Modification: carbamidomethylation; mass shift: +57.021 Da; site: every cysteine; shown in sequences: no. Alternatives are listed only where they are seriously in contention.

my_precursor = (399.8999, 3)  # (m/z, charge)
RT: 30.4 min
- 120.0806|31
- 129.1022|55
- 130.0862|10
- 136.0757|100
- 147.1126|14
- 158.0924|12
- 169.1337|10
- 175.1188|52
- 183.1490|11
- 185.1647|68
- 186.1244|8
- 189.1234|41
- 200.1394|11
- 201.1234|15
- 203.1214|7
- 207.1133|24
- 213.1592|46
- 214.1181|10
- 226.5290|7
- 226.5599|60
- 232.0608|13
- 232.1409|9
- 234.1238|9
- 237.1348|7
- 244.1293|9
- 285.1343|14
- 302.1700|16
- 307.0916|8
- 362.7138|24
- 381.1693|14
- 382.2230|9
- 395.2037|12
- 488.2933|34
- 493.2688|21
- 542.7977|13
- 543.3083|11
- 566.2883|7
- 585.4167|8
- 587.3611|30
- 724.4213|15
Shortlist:
- IVNFHVGAGKR (0.99)
PTMs: none; Monoisotopic mass: 1196.6778 Da; Explained intensity: 40%; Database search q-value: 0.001; Protein's organism: Fervidobacterium pennivorans; Termini: one end was not made by the enzyme; Order not fixed by the main ion series: N3-F4, G7-K10
Assigned peaks:
- 120.0806|31 imm. F
- 129.1022|55 ?
- 130.0862|10 ?
- 136.0757|100 ?
- 147.1126|14 ?
- 158.0924|12 y1-NH3+
- 169.1337|10 ?
- 175.1188|52 y1+
- 183.1490|11 ?
- 185.1647|68 a2+
- 186.1244|8 ?
- 189.1234|41 ?
- 200.1394|11 ?
- 201.1234|15 ?
- 203.1214|7 ?
- 207.1133|24 ?
- 213.1592|46 b2+
- 214.1181|10 ?
- 226.5290|7 ?
- 226.5599|60 ?
- 232.0608|13 ?
- 232.1409|9 ?
- 234.1238|9 ?
- 237.1348|7 ?
- 244.1293|9 ?
- 285.1343|14 ?
- 302.1700|16 ?
- 307.0916|8 ?
- 362.7138|24 y7++
- 381.1693|14 ?
- 382.2230|9 ?
- 395.2037|12 ?
- 488.2933|34 y5+
- 493.2688|21 y9++
- 542.7977|13 y10++
- 543.3083|11 ?
- 566.2883|7 ?
- 585.4167|8 ?
- 587.3611|30 y6+
- 724.4213|15 y7+

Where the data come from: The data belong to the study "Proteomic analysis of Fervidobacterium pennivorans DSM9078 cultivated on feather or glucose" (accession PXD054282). organism=Fervidobacterium pennivorans DSM 9078. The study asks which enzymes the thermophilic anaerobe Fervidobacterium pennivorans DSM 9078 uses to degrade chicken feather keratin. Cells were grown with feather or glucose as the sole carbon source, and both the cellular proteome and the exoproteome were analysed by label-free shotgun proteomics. Sample details: strain: DSM 9078; genome: CP003260. enzyme=trypsin. Run on Orbitrap Exploris 480.